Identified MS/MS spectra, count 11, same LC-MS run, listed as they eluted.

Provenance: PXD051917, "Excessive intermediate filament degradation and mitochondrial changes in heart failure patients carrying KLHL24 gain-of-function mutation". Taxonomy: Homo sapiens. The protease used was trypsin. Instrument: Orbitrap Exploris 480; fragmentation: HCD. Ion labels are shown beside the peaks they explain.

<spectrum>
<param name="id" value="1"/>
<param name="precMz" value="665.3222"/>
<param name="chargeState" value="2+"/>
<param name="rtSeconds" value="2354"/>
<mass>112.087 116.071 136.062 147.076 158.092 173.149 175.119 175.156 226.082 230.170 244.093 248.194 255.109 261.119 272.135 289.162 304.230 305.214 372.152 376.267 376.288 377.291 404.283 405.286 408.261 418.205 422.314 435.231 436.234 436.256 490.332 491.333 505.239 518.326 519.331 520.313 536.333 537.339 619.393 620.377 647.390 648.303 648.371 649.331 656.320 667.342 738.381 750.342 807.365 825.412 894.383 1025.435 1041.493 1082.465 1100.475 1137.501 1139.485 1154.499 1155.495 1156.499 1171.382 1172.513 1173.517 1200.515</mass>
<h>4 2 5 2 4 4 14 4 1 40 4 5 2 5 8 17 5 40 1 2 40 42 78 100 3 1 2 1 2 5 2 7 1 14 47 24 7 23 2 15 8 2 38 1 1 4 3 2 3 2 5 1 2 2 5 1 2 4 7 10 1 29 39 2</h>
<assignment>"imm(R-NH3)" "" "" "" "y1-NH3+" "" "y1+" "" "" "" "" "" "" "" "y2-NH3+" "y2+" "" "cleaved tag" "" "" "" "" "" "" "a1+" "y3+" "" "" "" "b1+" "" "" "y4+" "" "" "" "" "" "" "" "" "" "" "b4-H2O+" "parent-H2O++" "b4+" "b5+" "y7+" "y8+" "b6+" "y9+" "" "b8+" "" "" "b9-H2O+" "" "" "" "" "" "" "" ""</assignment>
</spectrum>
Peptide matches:
#1 (tmtpro)-MSGSASSENR, probable
Modifications: a TMTpro tag on the N-terminus; Share of listed intensity explained: 16%; Backbone bonds with an ion: 9 of 9; Observed mass: 1328.630 Da; Order taken from the database: none

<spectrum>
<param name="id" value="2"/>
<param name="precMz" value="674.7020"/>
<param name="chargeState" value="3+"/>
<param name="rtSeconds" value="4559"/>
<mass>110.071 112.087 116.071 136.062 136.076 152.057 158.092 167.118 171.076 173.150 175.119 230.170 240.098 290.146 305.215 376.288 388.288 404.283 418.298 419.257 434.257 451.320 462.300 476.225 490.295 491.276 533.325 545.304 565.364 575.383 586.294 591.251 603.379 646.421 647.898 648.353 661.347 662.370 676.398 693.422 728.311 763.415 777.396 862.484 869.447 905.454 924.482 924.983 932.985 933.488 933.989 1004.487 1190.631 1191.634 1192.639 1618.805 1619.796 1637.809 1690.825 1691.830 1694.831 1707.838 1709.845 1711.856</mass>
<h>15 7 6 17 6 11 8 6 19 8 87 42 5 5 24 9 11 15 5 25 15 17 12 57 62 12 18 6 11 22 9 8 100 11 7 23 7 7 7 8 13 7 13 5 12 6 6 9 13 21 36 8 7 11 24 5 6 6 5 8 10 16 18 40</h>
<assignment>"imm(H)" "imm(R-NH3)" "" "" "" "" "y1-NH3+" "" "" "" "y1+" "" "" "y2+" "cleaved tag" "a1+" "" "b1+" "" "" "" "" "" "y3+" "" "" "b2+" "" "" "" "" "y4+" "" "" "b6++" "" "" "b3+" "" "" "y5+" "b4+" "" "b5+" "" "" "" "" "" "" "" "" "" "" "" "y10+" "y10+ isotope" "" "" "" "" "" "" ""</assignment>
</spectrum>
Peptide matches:
#1 (tmtpro)-VEETVK(tmtpro)HDWDR, confident
Modifications: a TMTpro tag on the N-terminus and a TMTpro tag on K6; Share of listed intensity explained: 29%; Backbone bonds with an ion: 10 of 10; Observed mass: 2021.084 Da; Order taken from the database: none

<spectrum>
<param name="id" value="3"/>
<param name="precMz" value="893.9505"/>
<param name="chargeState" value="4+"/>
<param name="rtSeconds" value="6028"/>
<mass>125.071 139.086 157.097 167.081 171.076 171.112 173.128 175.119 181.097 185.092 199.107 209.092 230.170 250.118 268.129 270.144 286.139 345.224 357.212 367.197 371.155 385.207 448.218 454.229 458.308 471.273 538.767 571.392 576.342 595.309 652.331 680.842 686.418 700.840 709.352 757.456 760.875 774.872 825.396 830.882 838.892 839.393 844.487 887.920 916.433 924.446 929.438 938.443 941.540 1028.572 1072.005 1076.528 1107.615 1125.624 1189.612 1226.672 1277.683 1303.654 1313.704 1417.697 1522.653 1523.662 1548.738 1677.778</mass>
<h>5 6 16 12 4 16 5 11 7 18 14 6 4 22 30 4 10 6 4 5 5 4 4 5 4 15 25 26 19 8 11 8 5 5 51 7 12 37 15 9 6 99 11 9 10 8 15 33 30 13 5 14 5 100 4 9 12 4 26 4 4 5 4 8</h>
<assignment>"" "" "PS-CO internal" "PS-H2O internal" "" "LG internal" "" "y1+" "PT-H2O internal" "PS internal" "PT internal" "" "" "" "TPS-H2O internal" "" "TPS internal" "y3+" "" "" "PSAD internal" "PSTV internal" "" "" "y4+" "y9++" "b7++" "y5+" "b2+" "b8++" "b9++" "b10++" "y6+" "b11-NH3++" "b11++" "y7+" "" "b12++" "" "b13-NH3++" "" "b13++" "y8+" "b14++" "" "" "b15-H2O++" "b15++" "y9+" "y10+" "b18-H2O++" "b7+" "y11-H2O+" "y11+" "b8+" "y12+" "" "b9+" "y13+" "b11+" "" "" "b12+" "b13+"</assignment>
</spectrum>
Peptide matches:
#1 (tmtpro)-RDPSSNDINGGMEPTPSTVSTPSPSADLLGLR, confident
Modifications: a TMTpro tag on the N-terminus; Share of listed intensity explained: 84%; Backbone bonds with an ion: 22 of 31; Observed mass: 3571.773 Da; Order taken from the database: R1-D2, P3-D7, P16-V19, G30-L31

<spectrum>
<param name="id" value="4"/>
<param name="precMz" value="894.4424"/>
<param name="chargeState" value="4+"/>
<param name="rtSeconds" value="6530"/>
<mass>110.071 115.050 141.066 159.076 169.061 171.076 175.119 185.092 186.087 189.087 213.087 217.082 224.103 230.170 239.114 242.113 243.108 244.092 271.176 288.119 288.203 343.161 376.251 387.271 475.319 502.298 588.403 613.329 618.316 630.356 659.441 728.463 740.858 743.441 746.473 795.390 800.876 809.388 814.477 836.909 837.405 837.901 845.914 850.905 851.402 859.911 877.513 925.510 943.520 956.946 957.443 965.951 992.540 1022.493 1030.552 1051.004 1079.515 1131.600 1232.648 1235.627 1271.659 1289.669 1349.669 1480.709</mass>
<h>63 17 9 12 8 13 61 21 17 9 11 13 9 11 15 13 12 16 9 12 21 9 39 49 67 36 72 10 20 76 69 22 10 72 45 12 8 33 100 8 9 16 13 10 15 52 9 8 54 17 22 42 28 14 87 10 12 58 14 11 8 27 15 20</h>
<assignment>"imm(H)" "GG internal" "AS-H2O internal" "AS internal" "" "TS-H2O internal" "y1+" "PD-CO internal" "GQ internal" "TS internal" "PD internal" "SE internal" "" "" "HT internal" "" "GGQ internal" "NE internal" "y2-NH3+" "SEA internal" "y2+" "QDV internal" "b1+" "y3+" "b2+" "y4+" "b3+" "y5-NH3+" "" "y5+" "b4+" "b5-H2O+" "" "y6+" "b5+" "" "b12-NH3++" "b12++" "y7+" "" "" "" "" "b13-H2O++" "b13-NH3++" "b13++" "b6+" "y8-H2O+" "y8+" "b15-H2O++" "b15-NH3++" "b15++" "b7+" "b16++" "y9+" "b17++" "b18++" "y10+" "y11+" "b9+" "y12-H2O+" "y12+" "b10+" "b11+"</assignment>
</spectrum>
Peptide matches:
#1 (tmtpro)-AVLASMDNENMHTPDIGGQGTTSEAIQDVIR, confident
Modifications: a TMTpro tag on the N-terminus; Share of listed intensity explained: 92%; Backbone bonds with an ion: 28 of 30; Observed mass: 3573.740 Da; Order taken from the database: N8-E9, P14-D15

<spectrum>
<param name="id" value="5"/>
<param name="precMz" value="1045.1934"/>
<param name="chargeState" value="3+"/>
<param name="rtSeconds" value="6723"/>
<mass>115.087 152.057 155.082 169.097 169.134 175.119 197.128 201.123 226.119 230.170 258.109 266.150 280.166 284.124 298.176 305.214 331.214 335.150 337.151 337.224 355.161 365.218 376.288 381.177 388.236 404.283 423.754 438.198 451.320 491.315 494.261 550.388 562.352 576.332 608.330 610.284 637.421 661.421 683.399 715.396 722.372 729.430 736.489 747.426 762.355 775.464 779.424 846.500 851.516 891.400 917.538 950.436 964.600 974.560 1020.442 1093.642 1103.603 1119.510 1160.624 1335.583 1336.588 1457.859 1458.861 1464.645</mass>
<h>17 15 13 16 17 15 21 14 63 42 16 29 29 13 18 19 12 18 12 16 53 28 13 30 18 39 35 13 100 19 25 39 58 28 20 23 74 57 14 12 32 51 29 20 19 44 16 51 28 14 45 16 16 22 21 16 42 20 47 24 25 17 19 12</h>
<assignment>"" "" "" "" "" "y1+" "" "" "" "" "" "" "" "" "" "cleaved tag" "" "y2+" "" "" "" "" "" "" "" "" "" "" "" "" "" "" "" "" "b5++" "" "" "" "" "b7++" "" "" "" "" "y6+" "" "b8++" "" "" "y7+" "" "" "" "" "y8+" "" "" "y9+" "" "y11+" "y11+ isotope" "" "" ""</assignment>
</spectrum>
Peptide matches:
#1 (tmtpro)-K(tmtpro)M(ox)ESDLTQLQSEVEEAVQEC(cam)R, probable
Modifications: a TMTpro tag on the N-terminus, a TMTpro tag on K1, oxidation on M2 and carbamidomethylation on C20; Share of listed intensity explained: 13%; Backbone bonds with an ion: 10 of 20; Observed mass: 3132.558 Da; Order taken from the database: K1-D5, L6-T7, L9-Q10, S11-E12, A16-E19

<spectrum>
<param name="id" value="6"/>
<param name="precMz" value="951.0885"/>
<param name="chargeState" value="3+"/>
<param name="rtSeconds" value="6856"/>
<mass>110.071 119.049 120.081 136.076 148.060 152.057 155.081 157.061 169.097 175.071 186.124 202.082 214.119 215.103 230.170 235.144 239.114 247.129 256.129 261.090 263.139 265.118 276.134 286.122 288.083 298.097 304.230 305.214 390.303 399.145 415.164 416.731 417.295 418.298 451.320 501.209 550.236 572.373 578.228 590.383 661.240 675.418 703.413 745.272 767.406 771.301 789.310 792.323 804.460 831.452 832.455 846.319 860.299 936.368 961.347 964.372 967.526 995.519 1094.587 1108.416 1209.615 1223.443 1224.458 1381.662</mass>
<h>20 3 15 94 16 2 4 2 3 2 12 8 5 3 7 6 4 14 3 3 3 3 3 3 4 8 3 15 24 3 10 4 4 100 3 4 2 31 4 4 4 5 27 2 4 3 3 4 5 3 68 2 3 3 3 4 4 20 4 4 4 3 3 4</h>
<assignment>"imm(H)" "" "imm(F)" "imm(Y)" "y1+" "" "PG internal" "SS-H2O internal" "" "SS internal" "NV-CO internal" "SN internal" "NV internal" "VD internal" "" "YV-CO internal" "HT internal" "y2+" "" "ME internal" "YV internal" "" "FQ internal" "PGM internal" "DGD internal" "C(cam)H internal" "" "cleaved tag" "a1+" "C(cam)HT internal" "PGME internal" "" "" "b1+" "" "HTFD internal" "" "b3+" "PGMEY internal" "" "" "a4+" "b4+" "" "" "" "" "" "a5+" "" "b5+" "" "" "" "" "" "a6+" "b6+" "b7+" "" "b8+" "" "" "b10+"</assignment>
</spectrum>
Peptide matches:
#1 (tmtpro)-LPGMEYVDGDFQC(cam)HTFDSSNVE, probable
Modifications: a TMTpro tag on the N-terminus and carbamidomethylation on C13; Share of listed intensity explained: 87%; Backbone bonds with an ion: 10 of 21; Observed mass: 2850.244 Da; Order taken from the database: P2-G3, G9-D10, F11-N20

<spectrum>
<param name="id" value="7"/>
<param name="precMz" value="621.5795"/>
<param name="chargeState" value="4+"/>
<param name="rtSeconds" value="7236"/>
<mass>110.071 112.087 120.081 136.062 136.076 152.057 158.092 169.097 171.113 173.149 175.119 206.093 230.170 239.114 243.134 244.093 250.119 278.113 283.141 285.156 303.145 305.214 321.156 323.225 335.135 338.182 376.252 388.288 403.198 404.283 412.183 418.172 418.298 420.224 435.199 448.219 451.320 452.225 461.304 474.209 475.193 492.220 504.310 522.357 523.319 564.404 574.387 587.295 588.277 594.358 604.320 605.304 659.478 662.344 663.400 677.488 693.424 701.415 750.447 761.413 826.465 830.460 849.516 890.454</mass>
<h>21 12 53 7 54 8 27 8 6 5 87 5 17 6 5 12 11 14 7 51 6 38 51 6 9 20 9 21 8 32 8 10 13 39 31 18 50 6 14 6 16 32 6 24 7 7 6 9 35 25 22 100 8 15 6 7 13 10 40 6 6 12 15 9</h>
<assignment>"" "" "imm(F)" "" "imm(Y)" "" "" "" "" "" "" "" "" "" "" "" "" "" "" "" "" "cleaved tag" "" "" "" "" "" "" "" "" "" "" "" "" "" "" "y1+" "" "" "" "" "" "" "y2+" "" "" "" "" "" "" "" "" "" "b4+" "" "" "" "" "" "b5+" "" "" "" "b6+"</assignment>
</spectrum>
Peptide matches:
#1 (tmtpro)-NADGVELYNEIEFYAK(tmtpro), probable
Modifications: a TMTpro tag on the N-terminus and a TMTpro tag on K16; Share of listed intensity explained: 20%; Backbone bonds with an ion: 5 of 15; Observed mass: 2482.289 Da; Order taken from the database: N1-G4, L7-Y14

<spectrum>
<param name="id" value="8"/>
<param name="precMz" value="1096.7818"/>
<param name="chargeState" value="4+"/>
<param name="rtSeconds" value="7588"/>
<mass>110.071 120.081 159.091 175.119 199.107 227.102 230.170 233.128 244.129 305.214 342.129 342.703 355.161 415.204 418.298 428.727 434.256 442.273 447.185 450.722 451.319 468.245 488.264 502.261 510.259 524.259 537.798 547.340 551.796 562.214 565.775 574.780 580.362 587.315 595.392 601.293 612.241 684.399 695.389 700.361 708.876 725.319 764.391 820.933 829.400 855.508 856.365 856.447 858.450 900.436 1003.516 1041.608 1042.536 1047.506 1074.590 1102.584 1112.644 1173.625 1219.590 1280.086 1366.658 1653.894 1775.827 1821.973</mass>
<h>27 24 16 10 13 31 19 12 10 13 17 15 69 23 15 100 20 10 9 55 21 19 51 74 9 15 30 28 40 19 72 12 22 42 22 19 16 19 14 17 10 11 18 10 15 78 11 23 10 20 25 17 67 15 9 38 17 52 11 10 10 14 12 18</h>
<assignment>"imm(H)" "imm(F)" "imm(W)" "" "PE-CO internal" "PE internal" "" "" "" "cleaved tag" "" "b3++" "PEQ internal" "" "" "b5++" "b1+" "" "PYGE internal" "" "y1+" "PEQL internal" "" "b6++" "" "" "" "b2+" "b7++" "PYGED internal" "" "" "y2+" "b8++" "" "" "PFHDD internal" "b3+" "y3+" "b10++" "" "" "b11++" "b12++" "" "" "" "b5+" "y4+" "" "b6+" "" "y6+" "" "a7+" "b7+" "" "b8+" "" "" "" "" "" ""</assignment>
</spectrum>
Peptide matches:
#1 (tmtpro)-ELHGDFVAPEQLWPYGEDVPFHDDLMPSYDEK(tmtpro), probable
Modifications: a TMTpro tag on the N-terminus and a TMTpro tag on K32; Share of listed intensity explained: 58%; Backbone bonds with an ion: 15 of 31; Observed mass: 4383.098 Da; Order taken from the database: G4-D5, P9-E10, W13-M26, P27-S28

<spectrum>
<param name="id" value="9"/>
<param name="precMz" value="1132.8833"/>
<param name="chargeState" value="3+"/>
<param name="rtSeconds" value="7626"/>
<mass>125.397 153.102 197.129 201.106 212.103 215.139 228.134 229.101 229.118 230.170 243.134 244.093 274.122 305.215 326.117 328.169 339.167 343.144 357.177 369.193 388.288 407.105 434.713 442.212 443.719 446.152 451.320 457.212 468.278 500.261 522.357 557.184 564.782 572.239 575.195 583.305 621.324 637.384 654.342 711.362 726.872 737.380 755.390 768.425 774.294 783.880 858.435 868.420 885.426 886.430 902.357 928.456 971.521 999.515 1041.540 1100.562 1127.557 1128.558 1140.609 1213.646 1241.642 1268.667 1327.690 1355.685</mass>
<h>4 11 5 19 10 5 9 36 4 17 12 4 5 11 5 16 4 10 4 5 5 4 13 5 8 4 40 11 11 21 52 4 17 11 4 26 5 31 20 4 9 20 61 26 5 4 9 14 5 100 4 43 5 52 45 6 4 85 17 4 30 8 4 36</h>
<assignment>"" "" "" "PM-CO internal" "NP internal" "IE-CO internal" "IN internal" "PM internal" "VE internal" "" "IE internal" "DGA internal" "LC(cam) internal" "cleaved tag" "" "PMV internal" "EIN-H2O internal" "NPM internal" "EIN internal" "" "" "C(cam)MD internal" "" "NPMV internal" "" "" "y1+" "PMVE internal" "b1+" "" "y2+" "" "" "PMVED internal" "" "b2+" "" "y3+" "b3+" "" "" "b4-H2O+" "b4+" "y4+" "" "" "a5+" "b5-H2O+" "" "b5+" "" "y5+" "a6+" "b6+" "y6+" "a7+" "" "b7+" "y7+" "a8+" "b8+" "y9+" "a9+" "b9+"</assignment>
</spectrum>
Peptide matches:
#1 (tmtpro)-YDATMIEINPMVEDSDGAVLC(cam)MDAK(tmtpro), confident
Modifications: a TMTpro tag on the N-terminus, carbamidomethylation on C21 and a TMTpro tag on K25; Share of listed intensity explained: 85%; Backbone bonds with an ion: 17 of 24; Observed mass: 3395.628 Da; Order taken from the database: P10-D16, G17-A18

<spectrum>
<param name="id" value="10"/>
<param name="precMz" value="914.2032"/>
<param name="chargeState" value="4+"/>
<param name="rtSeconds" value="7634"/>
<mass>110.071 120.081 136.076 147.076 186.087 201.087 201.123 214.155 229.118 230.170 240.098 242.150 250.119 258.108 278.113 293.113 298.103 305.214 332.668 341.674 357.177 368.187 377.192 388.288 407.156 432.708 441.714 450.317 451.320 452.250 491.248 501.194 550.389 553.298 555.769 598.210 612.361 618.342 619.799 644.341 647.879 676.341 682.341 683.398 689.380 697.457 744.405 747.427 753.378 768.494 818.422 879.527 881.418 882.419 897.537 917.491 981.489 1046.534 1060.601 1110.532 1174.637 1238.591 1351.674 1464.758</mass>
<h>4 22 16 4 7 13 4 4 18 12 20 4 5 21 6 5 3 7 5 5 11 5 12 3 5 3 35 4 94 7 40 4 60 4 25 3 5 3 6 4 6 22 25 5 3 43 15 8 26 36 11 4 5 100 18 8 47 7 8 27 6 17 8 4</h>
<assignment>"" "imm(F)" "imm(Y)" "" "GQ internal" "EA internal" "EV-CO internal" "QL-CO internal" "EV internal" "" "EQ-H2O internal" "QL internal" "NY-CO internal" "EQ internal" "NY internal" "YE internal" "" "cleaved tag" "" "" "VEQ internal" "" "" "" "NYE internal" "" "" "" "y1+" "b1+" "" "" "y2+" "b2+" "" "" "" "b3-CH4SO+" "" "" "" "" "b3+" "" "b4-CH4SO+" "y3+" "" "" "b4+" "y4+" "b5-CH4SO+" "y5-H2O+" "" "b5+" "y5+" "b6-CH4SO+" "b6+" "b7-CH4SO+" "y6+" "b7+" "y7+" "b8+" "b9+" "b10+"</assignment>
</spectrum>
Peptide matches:
#1 (tmtpro)-M(ox)TEAEVEQLLAGQEDANGC(cam)INYEAFVK(tmtpro), confident
Modifications: a TMTpro tag on the N-terminus, oxidation on M1, carbamidomethylation on C19 and a TMTpro tag on K27; Share of listed intensity explained: 75%; Backbone bonds with an ion: 17 of 26; Observed mass: 3652.784 Da; Order taken from the database: A11-I20

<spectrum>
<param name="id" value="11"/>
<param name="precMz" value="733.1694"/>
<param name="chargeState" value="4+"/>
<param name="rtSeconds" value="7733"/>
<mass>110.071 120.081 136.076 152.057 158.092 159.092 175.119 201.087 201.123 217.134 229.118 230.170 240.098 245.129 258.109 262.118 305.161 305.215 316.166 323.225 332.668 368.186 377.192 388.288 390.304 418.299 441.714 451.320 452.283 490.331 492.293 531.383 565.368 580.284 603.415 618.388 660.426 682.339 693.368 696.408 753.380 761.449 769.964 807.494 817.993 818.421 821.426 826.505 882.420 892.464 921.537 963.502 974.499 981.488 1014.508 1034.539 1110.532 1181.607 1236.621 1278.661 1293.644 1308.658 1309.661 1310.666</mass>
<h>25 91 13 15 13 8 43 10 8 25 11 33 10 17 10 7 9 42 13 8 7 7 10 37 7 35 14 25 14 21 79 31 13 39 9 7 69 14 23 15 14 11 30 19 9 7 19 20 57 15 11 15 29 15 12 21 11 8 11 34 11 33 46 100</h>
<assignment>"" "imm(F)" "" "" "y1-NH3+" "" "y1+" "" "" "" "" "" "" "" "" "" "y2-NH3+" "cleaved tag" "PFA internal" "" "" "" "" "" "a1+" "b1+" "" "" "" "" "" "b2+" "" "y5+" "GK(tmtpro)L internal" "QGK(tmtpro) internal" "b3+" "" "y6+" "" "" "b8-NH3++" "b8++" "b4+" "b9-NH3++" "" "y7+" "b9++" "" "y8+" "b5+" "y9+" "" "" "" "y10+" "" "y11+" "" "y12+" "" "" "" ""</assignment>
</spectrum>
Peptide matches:
#1 (tmtpro)-LLEFNQGK(tmtpro)LPFAAAQIGNSFR, confident
Modifications: a TMTpro tag on the N-terminus and a TMTpro tag on K8; Share of listed intensity explained: 44%; Backbone bonds with an ion: 15 of 20; Observed mass: 2928.648 Da; Order taken from the database: Q6-K8, G17-F20
Another precursor seems to contribute: (tmtpro)-FLMYDLGFR, 2+, precursor 733.40. Ions: y4+ 492.293, b2+ 565.368, b3+ 696.408, b5+ 974.499, y8+ 1014.508